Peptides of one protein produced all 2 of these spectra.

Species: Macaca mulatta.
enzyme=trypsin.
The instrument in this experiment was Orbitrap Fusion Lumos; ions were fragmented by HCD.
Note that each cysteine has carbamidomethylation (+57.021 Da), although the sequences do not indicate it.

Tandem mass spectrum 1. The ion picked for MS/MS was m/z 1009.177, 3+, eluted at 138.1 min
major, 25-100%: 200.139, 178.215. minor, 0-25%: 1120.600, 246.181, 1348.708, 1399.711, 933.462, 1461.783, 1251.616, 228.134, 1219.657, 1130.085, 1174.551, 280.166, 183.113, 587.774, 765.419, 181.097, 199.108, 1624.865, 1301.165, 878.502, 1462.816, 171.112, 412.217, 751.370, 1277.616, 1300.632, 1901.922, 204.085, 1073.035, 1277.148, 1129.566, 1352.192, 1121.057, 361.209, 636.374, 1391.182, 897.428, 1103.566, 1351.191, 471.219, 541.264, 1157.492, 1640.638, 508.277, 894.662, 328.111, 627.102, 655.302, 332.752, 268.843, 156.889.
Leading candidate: NIPTVNENLENYYLEVNQLEKFDVK, probability 99%
Assignments: {"internal-PT-CO": 171.112, "internal-PT-H2O": 181.097, "internal-PT": 199.108, "a2": 200.139, "b2": 228.134, "y2": 246.181, "y3": 361.209, "internal-PTVN": 412.217, "internal-NENL": 471.219, "y4": 508.277, "internal-PTVNE": 541.264, "y5": 636.374, "internal-PTVNEN": 655.302, "b7-NH3": 751.370, "y6": 765.419, "y7": 878.502, "y9-NH3": 1103.566, "y9": 1120.600, "y18-NH3(2+)": 1121.057, "y18(2+)": 1129.566, "y10": 1219.657, "y21(2+)": 1300.632, "y11": 1348.708, "y22(2+)": 1351.191, "y23-NH3(2+)": 1391.182, "y23(2+)": 1399.711, "y12": 1461.783, "y13": 1624.865}

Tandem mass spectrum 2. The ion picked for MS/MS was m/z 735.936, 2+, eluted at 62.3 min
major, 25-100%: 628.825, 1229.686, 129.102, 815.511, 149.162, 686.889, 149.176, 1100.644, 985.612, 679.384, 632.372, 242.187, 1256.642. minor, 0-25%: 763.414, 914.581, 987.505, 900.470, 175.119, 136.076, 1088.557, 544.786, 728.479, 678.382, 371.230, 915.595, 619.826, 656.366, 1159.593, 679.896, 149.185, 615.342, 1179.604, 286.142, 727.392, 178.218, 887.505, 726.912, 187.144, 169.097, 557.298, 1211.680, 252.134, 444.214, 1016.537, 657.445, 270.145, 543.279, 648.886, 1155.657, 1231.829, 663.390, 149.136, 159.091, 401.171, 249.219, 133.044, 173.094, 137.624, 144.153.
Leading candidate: LKEDAVSAALRGLK, probability 99%
Assignments: {"y1-H2O": 129.102, "b2": 242.187, "internal-DAV": 286.142, "b3": 371.230, "b5": 557.298, "y12(2+)": 615.342, "b6": 656.366, "y6": 657.445, "y7": 728.479, "y8": 815.511, "y9": 914.581, "y10": 985.612, "y11": 1100.644, "b12": 1211.680, "y12": 1229.686}

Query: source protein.
Lumican (LUM, F6PRP0).

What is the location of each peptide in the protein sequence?
LKEDAVSAALRGLK (171-184), NIPTVNENLENYYLEVNQLEKFDVK (268-292).

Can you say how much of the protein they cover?
39 of 338 residues (12%).